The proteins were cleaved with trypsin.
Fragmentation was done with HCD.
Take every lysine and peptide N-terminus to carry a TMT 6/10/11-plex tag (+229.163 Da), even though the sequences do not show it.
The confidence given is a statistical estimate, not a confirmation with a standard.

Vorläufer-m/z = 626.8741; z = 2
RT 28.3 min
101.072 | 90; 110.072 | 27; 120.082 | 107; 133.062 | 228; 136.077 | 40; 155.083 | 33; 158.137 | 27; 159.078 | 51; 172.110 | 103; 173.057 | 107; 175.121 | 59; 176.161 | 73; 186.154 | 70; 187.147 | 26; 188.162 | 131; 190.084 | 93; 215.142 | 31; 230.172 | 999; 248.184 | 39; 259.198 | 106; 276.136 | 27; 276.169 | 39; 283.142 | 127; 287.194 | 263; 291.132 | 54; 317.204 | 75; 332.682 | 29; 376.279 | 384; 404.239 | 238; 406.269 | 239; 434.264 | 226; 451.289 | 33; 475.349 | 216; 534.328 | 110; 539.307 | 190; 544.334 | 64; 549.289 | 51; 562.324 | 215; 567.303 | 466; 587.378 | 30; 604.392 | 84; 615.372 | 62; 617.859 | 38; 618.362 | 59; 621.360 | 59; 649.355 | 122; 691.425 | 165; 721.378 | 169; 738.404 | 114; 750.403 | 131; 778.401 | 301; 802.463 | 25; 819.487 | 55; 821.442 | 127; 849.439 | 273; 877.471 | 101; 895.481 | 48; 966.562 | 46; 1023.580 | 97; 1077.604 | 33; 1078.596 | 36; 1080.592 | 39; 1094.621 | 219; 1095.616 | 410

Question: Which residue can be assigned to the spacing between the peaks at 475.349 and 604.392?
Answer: The two peaks differ by 129.043; this matches glutamate (E), residue mass 129.043.

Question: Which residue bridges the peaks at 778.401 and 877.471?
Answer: The gap equals 99.070 and corresponds to valine (V), which has a residue mass of 99.068.

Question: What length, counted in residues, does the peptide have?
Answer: Residue count: 7.

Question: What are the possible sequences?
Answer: GFQSEVK
Probability: 99%
Other possibilities: none

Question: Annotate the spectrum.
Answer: 376.279 (y1); 475.349 (y2); 604.392 (y3); 691.425 (y4); 819.487 (y5); 966.562 (y6); 287.194 (b1); 434.264 (b2); 562.324 (b3); 649.355 (b4); 778.401 (b5); 877.471 (b6); 802.463 (y5-NH3); 259.198 (a1); 406.269 (a2); 534.328 (a3); 621.360 (a4); 750.403 (a5); 618.362 (precursor-NH3++); 101.072 (imm Q); 120.082 (imm F); 230.172 (tag ion)

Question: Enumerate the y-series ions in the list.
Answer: y1, y2, y3, y4, y5 and y6.

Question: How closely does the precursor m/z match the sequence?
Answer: With a calculated m/z of 626.8687, the error comes to +8.6 ppm.